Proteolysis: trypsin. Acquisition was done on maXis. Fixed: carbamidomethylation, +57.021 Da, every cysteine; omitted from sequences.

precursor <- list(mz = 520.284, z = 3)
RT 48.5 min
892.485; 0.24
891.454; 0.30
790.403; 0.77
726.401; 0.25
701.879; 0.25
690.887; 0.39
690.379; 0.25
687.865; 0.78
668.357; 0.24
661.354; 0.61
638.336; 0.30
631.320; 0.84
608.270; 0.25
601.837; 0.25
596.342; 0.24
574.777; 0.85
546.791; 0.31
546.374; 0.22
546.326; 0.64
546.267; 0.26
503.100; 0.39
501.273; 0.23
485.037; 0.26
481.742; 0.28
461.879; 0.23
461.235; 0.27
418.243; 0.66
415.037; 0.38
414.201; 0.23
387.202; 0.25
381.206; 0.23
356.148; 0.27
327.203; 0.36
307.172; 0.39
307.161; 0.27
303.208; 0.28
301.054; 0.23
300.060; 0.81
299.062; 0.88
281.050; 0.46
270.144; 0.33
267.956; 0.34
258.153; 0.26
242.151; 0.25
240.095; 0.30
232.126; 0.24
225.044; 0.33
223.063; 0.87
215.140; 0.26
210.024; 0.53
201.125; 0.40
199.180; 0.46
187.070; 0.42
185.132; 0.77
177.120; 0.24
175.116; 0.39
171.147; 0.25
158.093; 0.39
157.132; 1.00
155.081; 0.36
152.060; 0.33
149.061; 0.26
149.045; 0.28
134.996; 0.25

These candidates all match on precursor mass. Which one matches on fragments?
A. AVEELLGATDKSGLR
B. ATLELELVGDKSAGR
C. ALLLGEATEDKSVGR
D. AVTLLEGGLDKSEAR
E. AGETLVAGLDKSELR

C
b and y ions with a match: 1 for A, 1 for B, 12 for C, 1 for D and 1 for E.

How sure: almost certain, 99%
Fragment matches: a2 (157.132), y11^2+ (574.777), y12^2+ (631.320), y13^2+ (687.865), y7 (790.403), b2 (185.132), y4 (418.243), y5 (546.326), y6 (661.354), y1 (175.116), y1-NH3 (158.093), y8 (891.454), y9^2+ (481.742), y10^2+ (546.267)